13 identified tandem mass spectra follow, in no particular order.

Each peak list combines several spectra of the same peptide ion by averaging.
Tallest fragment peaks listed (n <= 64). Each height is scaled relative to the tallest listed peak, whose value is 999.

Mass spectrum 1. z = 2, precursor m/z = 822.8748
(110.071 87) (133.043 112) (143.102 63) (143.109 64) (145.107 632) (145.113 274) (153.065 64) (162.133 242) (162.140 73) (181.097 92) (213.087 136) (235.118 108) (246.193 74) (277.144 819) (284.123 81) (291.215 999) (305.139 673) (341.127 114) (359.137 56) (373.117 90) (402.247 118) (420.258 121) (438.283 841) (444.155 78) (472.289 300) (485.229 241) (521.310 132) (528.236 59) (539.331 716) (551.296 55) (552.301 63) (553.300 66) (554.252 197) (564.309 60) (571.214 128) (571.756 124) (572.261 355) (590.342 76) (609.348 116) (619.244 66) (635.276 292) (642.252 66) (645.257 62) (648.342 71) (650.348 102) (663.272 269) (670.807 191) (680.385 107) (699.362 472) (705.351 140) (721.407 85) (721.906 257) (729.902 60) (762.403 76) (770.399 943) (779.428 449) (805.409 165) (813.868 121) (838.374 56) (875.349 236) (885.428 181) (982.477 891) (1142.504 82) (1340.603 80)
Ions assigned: imm(C(cam)) 133.043 | whole tag 145.107 | internal-PD 213.087 | a1 277.144 | internal-PDA 284.123 | y1 291.215 | b1 305.139 | internal-PTC(cam)-H2O 341.127 | internal-PTC(cam) 359.137 | internal-C(cam)PD 373.117 | y2 438.283 | internal-C(cam)PDA 444.155 | b3-H2O 485.229 | y3 539.331 | internal-PTC(cam)PD 571.214 | y8 2+ 571.756 | a4 635.276 | internal-PTC(cam)PDA 642.252 | b4-H2O 645.257 | b4 663.272 | y10 2+ 670.807 | y4 699.362 | y5 770.399 | p-H2O 2+ 813.868 | b6 875.349 | y6 885.428 | y7 982.477 | y8 1142.504 | y10 1340.603
Best candidate: (itraq4)-C(cam)PTC(cam)PDAC(cam)TFK(itraq4)
Estimated probability: 99%
Mods: an iTRAQ 4-plex tag on the N-terminus, carbamidomethylation on C1, carbamidomethylation on C4, carbamidomethylation on C8 and an iTRAQ 4-plex tag on K11
Molecular formula: C63[13C]6H109N17[15N]2O21S3
Intensity explained: 68%
Order not fixed by the main ion series: P2-T3

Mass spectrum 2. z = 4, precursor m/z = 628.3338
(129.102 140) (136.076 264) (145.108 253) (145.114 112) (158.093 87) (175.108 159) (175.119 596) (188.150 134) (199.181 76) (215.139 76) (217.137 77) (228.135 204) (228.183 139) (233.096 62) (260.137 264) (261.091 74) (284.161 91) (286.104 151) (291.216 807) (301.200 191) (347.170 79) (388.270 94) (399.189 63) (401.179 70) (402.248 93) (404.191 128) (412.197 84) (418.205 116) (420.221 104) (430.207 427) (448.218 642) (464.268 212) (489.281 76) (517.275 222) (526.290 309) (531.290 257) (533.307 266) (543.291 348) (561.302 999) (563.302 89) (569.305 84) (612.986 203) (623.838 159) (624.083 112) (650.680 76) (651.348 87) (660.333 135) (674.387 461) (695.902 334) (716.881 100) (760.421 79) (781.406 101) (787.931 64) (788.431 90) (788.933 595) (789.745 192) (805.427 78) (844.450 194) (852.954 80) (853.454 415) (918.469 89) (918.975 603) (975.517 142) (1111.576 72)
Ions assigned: whole tag 145.108 | y1-NH3 158.093 | y1 175.119 | internal-TL 215.139 | internal-IN 228.135 | internal-ME-CO 233.096 | b1 260.137 | internal-ME 261.091 | b2 347.170 | y3-NH3 401.179 | internal-K(itraq4)E 402.248 | y3 418.205 | a3 420.221 | b3-H2O 430.207 | b3 448.218 | y9 3+ 464.268 | y11 3+ 526.290 | y4 531.290 | a4 533.307 | b4-H2O 543.291 | b4 561.302 | y12 3+ 569.305 | y13 3+ 612.986 | p-H2O 4+ 623.838 | p-NH3 4+ 624.083 | y14 3+ 650.680 | y5 660.333 | b5 674.387 | y9 2+ 695.902 | y10 2+ 760.421 | y11 2+ 788.933 | b6 805.427 | y12-H2O 2+ 844.450 | y12 2+ 853.454 | y13 2+ 918.975 | y14 2+ 975.517
Best candidate: (itraq4)-DSTLIMEGEGK(itraq4)K(itraq4)EEINER
Estimated probability: 99%
Mods: an iTRAQ 4-plex tag on the N-terminus, an iTRAQ 4-plex tag on K11 and an iTRAQ 4-plex tag on K12
Molecular formula: C97[13C]9H180N27[15N]3O37S
Intensity explained: 70%
Order not fixed by the main ion series: G10-E13, N16-E17

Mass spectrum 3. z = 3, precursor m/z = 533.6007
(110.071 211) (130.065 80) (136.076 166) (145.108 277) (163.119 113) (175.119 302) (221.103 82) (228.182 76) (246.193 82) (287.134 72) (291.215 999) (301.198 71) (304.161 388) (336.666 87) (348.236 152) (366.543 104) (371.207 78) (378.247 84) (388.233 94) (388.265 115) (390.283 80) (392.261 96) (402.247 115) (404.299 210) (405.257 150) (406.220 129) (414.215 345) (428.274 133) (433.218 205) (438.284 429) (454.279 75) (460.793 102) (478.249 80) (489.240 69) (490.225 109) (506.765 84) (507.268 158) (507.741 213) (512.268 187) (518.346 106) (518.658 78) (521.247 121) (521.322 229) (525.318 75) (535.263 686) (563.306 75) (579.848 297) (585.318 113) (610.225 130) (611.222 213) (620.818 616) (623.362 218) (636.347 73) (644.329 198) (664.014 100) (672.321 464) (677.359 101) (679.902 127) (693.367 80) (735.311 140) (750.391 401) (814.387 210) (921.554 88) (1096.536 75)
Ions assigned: imm(H) 110.071 | whole tag 145.108 | y1 291.215 | b4 2+ 336.666 | b2 406.220 | y2 438.284 | a3 507.268 | b8 2+ 507.741 | p-CH4SO 3+ 512.268 | y3-CH4SO 521.322 | b3 535.263 | y3 585.318 | y4-CH4SO 636.347 | a4 644.329 | b4 672.321 | y5-CH4SO 693.367 | y6-CH4SO 750.391 | y6 814.387
Best candidate: (itraq4)-FNEHIGGDM(ox)FK(itraq4)
Estimated probability: 99%
Mods: an iTRAQ 4-plex tag on the N-terminus, oxidation on M9 and an iTRAQ 4-plex tag on K11
Molecular formula: C66[13C]6H107N17[15N]2O20S
Intensity explained: 44%
Order not fixed by the main ion series: F1-N2, G6-D8

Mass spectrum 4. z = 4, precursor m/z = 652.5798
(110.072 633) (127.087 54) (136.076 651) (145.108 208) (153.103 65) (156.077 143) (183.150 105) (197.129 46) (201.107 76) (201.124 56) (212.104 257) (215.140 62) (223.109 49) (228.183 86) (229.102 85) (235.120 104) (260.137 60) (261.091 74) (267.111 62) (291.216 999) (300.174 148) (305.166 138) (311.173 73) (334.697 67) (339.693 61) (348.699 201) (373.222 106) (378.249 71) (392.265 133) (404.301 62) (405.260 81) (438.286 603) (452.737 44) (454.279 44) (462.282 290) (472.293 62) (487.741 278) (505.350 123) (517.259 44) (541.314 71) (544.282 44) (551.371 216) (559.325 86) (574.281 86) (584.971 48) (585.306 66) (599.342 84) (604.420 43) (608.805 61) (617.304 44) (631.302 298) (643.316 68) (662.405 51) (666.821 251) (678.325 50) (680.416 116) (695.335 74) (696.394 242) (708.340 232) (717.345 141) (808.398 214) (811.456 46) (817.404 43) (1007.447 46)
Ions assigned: imm(Y) 136.076 | whole tag 145.108 | internal-TL-H2O 197.129 | internal-LS 201.124 | internal-TL 215.140 | b1 260.137 | internal-ME 261.091 | y1 291.216 | y2 438.286 | b5 2+ 452.737 | b6 2+ 517.259 | y3 551.371 | b7 2+ 574.281 | b8 2+ 631.302 | y4-H2O 662.405 | b9 2+ 666.821 | y4 680.416 | b10-H2O 2+ 708.340 | b10 2+ 717.345 | b12-H2O 2+ 808.398 | y5 811.456 | b12 2+ 817.404
Best candidate: (itraq4)-DEENK(itraq4)ENNATLSYMELFK(itraq4)
Estimated probability: 99%
Mods: an iTRAQ 4-plex tag on the N-terminus, an iTRAQ 4-plex tag on K5 and an iTRAQ 4-plex tag on K18
Molecular formula: C105[13C]9H179N26[15N]3O38S
Intensity explained: 49%
Order not fixed by the main ion series: E2-K5, L11-S12

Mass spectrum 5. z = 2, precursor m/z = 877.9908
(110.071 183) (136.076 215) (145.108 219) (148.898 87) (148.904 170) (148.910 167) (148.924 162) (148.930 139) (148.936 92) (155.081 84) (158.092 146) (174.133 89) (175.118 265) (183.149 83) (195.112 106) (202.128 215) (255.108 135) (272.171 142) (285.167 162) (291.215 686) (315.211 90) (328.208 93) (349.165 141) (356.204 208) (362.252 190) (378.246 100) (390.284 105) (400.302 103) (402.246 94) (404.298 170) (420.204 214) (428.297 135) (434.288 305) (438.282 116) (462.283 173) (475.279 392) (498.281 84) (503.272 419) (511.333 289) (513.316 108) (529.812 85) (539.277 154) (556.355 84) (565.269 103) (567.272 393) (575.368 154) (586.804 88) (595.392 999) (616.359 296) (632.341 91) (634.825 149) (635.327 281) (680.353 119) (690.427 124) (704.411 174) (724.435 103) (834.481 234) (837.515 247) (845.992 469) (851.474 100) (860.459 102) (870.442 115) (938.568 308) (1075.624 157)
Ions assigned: imm(H) 110.071 | whole tag 145.108 | y1-NH3 158.092 | a1 174.133 | y1 175.118 | b1 202.128 | y2 272.171 | b2-CH4SO 285.167 | b2 349.165 | b3-CH4SO 356.204 | b3 420.204 | b4-CH4SO 503.272 | a4 539.277 | b4 567.272 | y5 595.392 | b5-CH4SO 616.359 | b5 680.353 | y6 724.435 | y7 837.515 | p-CH4SO 2+ 845.992 | y8 938.568 | y9 1075.624
Best candidate: (itraq4)-GM(ox)AFLHTLEPLIPR
Estimated probability: 99%
Mods: an iTRAQ 4-plex tag on the N-terminus and oxidation on M2
Molecular formula: C78[13C]3H131N20[15N]O20S
Intensity explained: 46%
Order not fixed by the main ion series: P10-I12

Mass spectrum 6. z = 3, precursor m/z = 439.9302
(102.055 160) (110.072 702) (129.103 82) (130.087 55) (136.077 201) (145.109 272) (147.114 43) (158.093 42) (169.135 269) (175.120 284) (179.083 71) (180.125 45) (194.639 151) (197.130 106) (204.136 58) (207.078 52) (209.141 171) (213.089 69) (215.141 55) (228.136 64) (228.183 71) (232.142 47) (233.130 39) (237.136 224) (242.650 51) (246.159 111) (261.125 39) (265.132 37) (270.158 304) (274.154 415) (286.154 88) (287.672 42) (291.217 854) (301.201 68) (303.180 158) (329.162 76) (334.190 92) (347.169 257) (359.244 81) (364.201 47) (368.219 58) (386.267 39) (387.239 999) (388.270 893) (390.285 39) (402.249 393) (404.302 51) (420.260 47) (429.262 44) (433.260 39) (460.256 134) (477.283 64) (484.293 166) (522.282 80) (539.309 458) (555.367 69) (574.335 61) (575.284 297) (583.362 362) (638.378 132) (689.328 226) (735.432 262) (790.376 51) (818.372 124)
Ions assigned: imm(E) 102.055 | imm(H) 110.072 | whole tag 145.109 | y1-NH3 158.093 | internal-PV-CO 169.135 | y1 175.120 | internal-PV 197.130 | internal-VH-CO 209.141 | internal-VQ 228.136 | internal-VH 237.136 | a1 246.159 | y4 2+ 270.158 | b1 274.154 | y2-NH3 286.154 | y2 303.180 | internal-PVH 334.190 | a2 359.244 | y6 2+ 368.219 | b2 387.239 | y3 402.249 | internal-VPVH 433.260 | b3 484.293 | y4-NH3 522.282 | y4 539.309 | a4 555.367 | b4 583.362 | y5 638.378 | y6 735.432
Best candidate: (itraq4)-EIPVPVHVQR
Estimated probability: 99%
Mods: an iTRAQ 4-plex tag on the N-terminus
Molecular formula: C57[13C]3H100N17[15N]O15
Intensity explained: 59%
Order not fixed by the main ion series: none

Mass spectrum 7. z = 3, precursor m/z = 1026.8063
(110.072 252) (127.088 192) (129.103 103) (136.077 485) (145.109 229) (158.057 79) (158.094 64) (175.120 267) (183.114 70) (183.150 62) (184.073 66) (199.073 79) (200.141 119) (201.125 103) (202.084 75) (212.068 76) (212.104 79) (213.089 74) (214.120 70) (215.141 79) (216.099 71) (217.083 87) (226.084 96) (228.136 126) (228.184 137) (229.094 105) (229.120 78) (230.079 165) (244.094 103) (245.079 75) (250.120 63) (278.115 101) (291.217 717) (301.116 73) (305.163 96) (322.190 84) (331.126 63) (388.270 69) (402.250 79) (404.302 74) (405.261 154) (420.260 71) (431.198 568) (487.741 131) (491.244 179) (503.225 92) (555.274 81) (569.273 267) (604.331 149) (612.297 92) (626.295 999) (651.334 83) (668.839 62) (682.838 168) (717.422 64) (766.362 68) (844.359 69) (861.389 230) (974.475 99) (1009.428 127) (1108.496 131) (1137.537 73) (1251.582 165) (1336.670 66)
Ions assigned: imm(Y) 136.077 | whole tag 145.109 | y1-NH3 158.094 | y1 175.120 | internal-TD-H2O 199.073 | internal-NL-CO 200.141 | internal-DI-CO 201.125 | internal-ND-CO 202.084 | internal-NV 214.120 | internal-LT 215.141 | internal-TD 217.083 | internal-NL 228.136 | internal-DI 229.120 | internal-ND 230.079 | internal-ED 245.079 | internal-YN-CO 250.120 | internal-YN 278.115 | y2-NH3 305.163 | y2 322.190 | internal-TDN 331.126 | b6 2+ 431.198 | b7 2+ 487.741 | b3 503.225 | b8 2+ 569.273 | b9 2+ 626.295 | b10 2+ 682.838 | b6-NH3 844.359 | b6 861.389 | b7 974.475 | y8 1009.428 | y9 1108.496 | b8 1137.537 | b9 1251.582
Best candidate: (itraq4)-ENDRSDIYNLLTDNYVEDDDNVFR
Estimated probability: 90%
Mods: an iTRAQ 4-plex tag on the N-terminus
Molecular formula: C128[13C]3H196N35[15N]O50
Intensity explained: 61%
Order not fixed by the main ion series: E1-D3, R4-D6, L11-Y15, E17-V22

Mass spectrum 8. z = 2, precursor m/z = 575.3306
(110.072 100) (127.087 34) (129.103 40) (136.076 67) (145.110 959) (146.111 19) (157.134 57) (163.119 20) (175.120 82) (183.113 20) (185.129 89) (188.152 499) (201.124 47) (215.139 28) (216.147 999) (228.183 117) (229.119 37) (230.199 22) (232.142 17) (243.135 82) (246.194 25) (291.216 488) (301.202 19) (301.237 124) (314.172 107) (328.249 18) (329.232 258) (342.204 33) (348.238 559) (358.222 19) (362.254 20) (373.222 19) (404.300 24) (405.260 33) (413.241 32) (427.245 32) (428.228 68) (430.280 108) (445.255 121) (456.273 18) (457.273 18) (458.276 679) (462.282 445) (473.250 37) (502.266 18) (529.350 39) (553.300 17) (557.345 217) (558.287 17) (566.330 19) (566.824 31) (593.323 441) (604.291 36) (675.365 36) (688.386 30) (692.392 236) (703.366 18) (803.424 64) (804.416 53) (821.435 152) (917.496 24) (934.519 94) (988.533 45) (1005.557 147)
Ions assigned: whole tag 145.110 | whole tag iso1 146.111 | a1 188.152 | internal-EV-CO 201.124 | internal-IE-CO 215.139 | b1 216.147 | internal-EV 229.119 | internal-IE 243.135 | y1 291.216 | a2 301.237 | b2 329.232 | internal-IEV 342.204 | y2 348.238 | a3 430.280 | y3-NH3 445.255 | b3 458.276 | y3 462.282 | internal-IEVM 473.250 | a4 529.350 | b4 557.345 | p-H2O 2+ 566.330 | p-NH3 2+ 566.824 | y4 593.323 | y5-NH3 675.365 | b5 688.386 | y5 692.392 | y6-H2O 803.424 | y6-NH3 804.416 | y6 821.435 | y7-NH3 917.496 | y7 934.519
Best candidate: (itraq4)-AIEVMNGK(itraq4)
Estimated probability: 99%
Mods: an iTRAQ 4-plex tag on the N-terminus and an iTRAQ 4-plex tag on K8
Molecular formula: C44[13C]6H88N12[15N]2O14S
Intensity explained: 83%
Order not fixed by the main ion series: none

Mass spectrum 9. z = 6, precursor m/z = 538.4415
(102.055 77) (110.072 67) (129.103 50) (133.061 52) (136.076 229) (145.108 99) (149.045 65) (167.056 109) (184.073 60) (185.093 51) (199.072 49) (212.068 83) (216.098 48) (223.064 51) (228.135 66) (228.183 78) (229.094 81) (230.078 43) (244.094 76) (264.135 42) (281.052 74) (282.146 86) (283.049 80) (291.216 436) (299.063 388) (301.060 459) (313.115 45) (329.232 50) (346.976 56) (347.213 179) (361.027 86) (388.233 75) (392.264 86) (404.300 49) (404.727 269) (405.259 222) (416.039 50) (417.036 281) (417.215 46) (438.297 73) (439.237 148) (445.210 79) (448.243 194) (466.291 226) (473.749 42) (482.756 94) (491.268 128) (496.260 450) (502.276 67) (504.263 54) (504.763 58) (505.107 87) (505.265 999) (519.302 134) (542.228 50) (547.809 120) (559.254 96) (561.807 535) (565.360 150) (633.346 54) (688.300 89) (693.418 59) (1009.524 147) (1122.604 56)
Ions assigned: imm(E) 102.055 | imm(H) 110.072 | imm(Y) 136.076 | whole tag 145.108 | internal-PS 185.093 | internal-NT 216.098 | internal-VQ 228.135 | internal-NN 229.094 | internal-QD 244.094 | internal-PPS-H2O 264.135 | internal-PPS 282.146 | y1 291.216 | b2 329.232 | b5 2+ 347.213 | y2-NH3 388.233 | b6 2+ 404.727 | y2 405.259 | a3 438.297 | b7-H2O 2+ 439.237 | internal-PPSY 445.210 | b7 2+ 448.243 | b3 466.291 | b8-H2O 2+ 496.260 | y3-NH3 502.276 | b8 2+ 505.265 | y3 519.302 | internal-PPSYN 559.254 | b9 2+ 561.807 | b4 565.360 | y4 633.346 | internal-PPSYNE 688.300 | b5 693.418 | b8 1009.524 | b9 1122.604
Best candidate: (itraq4)-AIHVQDSNLLLPPSYNENNTNNNNNK(itraq4)
Estimated probability: 90%
Mods: an iTRAQ 4-plex tag on the N-terminus and an iTRAQ 4-plex tag on K26
Molecular formula: C131[13C]6H217N41[15N]2O47
Intensity explained: 66%
Order not fixed by the main ion series: A1-I2, L10-N22

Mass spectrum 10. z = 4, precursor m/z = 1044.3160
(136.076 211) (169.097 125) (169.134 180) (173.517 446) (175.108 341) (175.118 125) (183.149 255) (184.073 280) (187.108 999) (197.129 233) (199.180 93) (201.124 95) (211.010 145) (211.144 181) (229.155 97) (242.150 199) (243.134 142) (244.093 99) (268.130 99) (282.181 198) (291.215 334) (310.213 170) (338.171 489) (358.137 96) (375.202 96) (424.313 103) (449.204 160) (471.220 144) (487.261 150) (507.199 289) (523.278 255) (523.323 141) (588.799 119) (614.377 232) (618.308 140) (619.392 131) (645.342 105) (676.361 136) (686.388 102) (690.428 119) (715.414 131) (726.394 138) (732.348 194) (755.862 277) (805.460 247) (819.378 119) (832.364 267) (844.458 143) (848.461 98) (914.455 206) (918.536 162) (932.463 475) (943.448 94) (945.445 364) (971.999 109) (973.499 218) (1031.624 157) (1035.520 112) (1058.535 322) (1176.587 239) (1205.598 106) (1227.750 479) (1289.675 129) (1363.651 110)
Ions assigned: imm(Y) 136.076 | internal-PAL 282.181 | y1 291.215 | internal-IPV 310.213 | b3 487.261 | internal-PALLQ 523.323 | y10 2+ 614.377 | b4 618.308 | y4 619.392 | internal-PALLQY 686.388 | y5 690.428 | b5 732.348 | y6 805.460 | b6 819.378 | b7-H2O 914.455 | y7 918.536 | b7 932.463 | y8 1031.624 | b9 1176.587 | y10 1227.750 | b10 1289.675
Best candidate: (itraq4)-ENVMNSLIMIQPALLQYSFDSPTPIPVLLDAQSLK(itraq4)
Estimated probability: 90%
Mods: an iTRAQ 4-plex tag on the N-terminus and an iTRAQ 4-plex tag on K35
Molecular formula: C184[13C]6H309N43[15N]2O55S2
Intensity explained: 33%
Order not fixed by the main ion series: E1-V3, I8-M9, Q11-I25, P26-V27, Q32-L34

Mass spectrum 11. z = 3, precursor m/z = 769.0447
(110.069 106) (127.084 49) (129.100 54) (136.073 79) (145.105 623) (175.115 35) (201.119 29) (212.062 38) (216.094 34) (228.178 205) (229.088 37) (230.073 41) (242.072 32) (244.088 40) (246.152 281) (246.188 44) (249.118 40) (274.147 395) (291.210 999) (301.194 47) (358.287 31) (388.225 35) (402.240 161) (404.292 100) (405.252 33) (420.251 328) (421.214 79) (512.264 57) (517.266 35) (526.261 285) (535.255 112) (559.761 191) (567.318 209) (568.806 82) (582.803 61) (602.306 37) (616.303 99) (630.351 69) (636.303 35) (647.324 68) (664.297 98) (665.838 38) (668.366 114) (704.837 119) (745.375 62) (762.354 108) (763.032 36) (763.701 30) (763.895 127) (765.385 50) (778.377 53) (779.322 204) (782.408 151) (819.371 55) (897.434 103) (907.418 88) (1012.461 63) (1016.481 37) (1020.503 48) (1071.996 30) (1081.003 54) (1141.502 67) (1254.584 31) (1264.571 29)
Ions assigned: whole tag 145.105 | internal-NT 216.094 | internal-DN 230.073 | internal-NE 244.088 | a1 246.152 | internal-TF 249.118 | b1 274.147 | y1 291.210 | internal-DK(itraq4) 388.225 | y2-H2O 402.240 | y2 420.251 | b2 421.214 | internal-EDK(itraq4) 517.266 | b6 2+ 526.261 | b3 535.255 | y3 567.318 | b7 2+ 582.803 | internal-EDK(itraq4)I 630.351 | a4 636.303 | b8 2+ 647.324 | b4 664.297 | y4 668.366 | b9 2+ 704.837 | b10 2+ 762.354 | p-H2O 3+ 763.032 | y10 2+ 763.895 | y5-NH3 765.385 | b5 779.322 | y5 782.408 | b11 2+ 819.371 | y6 897.434 | y7 1012.461 | y14 2+ 1016.481 | y8 1141.502 | y9 1254.584
Best candidate: (itraq4)-EFNEDK(itraq4)IEDDNTFEK(itraq4)
Estimated probability: 99%
Mods: an iTRAQ 4-plex tag on the N-terminus, an iTRAQ 4-plex tag on K6 and an iTRAQ 4-plex tag on K15
Molecular formula: C92[13C]9H153N22[15N]3O36
Intensity explained: 74%
Order not fixed by the main ion series: none

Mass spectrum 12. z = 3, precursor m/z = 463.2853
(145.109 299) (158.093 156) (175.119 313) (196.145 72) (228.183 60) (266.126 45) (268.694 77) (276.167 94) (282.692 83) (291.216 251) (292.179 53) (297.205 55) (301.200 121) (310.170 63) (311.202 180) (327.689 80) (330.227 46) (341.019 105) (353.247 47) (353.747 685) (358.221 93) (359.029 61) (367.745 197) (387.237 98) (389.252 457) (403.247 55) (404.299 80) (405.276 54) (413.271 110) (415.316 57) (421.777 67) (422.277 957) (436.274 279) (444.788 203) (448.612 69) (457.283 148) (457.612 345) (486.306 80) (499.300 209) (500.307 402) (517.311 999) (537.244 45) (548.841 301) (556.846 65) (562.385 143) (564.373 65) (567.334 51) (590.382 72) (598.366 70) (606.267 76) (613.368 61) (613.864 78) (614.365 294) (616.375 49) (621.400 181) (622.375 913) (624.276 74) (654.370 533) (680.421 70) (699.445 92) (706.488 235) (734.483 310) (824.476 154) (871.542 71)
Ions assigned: whole tag 145.109 | y1-NH3 158.093 | y1 175.119 | internal-HQ 266.126 | y2 276.167 | b2 2+ 282.692 | b1 292.179 | b3 2+ 311.202 | y5 2+ 327.689 | internal-K(itraq4)G 330.227 | b4 2+ 367.745 | y3 389.252 | b5 2+ 436.274 | p-H2O 3+ 457.283 | p-NH3 3+ 457.612 | y4-H2O 499.300 | b6 2+ 500.307 | y4 517.311 | y8 2+ 548.841 | b7 2+ 556.846 | b2 564.373 | b8-H2O 2+ 598.366 | b3 621.400 | y5 654.370 | a4 706.488 | b4 734.483 | y7 824.476 | b5 871.542
Best candidate: (itraq4)-FK(itraq4)GLHQITR
Estimated probability: 99%
Mods: an iTRAQ 4-plex tag on the N-terminus and an iTRAQ 4-plex tag on K2
Molecular formula: C58[13C]6H106N18[15N]2O14
Intensity explained: 53%
Order not fixed by the main ion series: none

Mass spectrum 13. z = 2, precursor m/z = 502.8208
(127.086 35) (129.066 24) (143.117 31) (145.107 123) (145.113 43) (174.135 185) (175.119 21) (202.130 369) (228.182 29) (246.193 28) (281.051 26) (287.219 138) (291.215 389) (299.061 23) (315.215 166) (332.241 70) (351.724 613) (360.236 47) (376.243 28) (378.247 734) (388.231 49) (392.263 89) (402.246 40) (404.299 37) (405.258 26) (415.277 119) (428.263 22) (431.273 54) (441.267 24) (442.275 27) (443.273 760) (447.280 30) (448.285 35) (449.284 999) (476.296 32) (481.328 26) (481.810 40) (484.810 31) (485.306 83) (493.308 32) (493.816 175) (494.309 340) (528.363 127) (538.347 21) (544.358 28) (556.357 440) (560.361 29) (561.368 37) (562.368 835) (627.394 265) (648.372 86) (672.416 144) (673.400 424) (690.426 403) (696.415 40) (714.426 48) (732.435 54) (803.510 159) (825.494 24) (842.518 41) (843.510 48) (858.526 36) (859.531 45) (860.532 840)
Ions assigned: whole tag 145.107 | a1 174.135 | b1 202.130 | a2 287.219 | y1 291.215 | b2 315.215 | y2-H2O 360.236 | y2 378.247 | a3 415.277 | y3-H2O 431.273 | b3 443.273 | y3 449.284 | p-H2O 2+ 493.816 | p-NH3 2+ 494.309 | a4 528.363 | b4-H2O 538.347 | y4-H2O 544.358 | b4 556.357 | y4 562.368 | b5 627.394 | y5-H2O 672.416 | y5-NH3 673.400 | y5 690.426 | b6-H2O 696.415 | b6 714.426 | y6 803.510
Best candidate: (itraq4)-GIQLASK(itraq4)
Estimated probability: 99%
Mods: an iTRAQ 4-plex tag on the N-terminus and an iTRAQ 4-plex tag on K7
Molecular formula: C39[13C]6H81N11[15N]2O12
Intensity explained: 73%
Order not fixed by the main ion series: none

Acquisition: This one is from Plasmodium falciparum. Fragmentation: HCD.